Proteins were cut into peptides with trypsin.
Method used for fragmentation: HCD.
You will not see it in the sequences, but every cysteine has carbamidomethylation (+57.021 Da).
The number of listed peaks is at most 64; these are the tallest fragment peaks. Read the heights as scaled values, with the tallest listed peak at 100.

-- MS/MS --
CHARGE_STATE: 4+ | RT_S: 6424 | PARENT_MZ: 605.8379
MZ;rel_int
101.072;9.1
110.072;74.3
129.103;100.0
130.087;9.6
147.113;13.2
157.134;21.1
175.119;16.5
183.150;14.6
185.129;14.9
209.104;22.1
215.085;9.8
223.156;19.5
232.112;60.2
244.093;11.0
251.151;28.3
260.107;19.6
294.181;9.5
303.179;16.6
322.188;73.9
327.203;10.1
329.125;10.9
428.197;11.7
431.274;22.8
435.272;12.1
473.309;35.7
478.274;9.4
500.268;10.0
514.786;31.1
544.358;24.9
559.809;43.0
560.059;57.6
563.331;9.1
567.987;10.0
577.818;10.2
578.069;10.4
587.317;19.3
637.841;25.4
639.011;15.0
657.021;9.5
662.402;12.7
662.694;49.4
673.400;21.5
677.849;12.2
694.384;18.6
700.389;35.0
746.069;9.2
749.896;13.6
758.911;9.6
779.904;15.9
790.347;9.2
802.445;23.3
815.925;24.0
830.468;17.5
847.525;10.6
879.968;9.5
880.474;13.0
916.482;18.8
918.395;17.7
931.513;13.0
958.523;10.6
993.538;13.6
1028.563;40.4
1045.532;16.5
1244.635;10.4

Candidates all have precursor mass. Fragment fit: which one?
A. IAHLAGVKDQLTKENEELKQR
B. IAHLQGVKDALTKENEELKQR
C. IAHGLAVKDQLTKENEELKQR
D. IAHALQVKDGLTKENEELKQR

A

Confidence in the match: high, 99%
Fragment assignments:
101.072	Q immonium
110.072	H immonium
157.134	a2+
175.119	y1+
185.129	b2+
209.104	AH internal
223.156	HL-CO internal
244.093	DQ internal
251.151	HL internal
303.179	y2+
322.188	b3+
431.274	y3+
435.272	b4+
544.358	y4+
559.809	y19++++
560.059	y19++++ M+1
563.331	b6+
587.317	y9++
637.841	y10++
639.011	y16+++
662.402	b7+
662.694	y17+++
673.400	y5+
694.384	y11++
700.389	y18+++
746.069	y19+++
749.896	y12-NH3++
802.445	y6+
815.925	y13++
879.968	y14++
880.474	y14++ M+1
916.482	y7+
993.538	y17++
1045.532	y8+